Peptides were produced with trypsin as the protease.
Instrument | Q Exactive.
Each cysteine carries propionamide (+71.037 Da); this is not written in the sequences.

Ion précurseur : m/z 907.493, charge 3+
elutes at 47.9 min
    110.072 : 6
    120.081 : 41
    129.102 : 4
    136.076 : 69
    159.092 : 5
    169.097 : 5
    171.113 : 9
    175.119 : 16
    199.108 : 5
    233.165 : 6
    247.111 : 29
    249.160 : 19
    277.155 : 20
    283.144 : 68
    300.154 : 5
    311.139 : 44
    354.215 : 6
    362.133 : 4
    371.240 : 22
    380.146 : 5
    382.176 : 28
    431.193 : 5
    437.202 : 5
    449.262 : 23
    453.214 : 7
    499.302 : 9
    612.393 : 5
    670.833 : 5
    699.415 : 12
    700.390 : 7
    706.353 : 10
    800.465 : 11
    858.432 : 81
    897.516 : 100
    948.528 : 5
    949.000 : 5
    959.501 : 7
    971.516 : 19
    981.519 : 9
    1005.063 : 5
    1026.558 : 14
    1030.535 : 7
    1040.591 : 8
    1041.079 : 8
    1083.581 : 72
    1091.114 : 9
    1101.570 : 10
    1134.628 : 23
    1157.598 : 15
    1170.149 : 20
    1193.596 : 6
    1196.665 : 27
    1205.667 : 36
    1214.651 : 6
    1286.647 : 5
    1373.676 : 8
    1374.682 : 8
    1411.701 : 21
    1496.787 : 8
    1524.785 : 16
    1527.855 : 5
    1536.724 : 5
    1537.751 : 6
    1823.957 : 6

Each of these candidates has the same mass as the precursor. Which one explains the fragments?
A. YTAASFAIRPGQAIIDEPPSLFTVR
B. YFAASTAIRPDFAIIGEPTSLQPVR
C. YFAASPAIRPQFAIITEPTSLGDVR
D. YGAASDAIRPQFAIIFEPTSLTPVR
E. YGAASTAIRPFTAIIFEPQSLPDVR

(B)
In terms of matched b and y ions, the counts are 5 for A, 27 for B, 8 for C, 2 for D and 1 for E.

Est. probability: 90%
Matched peaks: Imm-F 120.081; Imm-Y 136.076; int IG 171.113; y(1) 175.119; int PT 199.108; a(2) 283.144; int IGE 300.154; b(2) 311.139; y(3)-NH3 354.215; y(3) 371.240; b(3) 382.176; int PDFA 431.193; y(8)²⁺ 449.262; b(4) 453.214; y(4) 499.302; b(12)²⁺ 670.833; y(6) 699.415; b(13)²⁺ 706.353; y(7) 800.465; y(8) 897.516; y(17)²⁺ 948.528; b(9) 981.519; y(18)²⁺ 1005.063; y(9) 1026.558; y(19)²⁺ 1040.591; y(10) 1083.581; y(20)²⁺ 1091.114; y(21)²⁺ 1134.628; y(22)²⁺ 1170.149; b(11) 1193.596; y(11) 1196.665; y(23)²⁺ 1205.667; b(13) 1411.701; a(14) 1496.787; b(14) 1524.785; y(14) 1527.855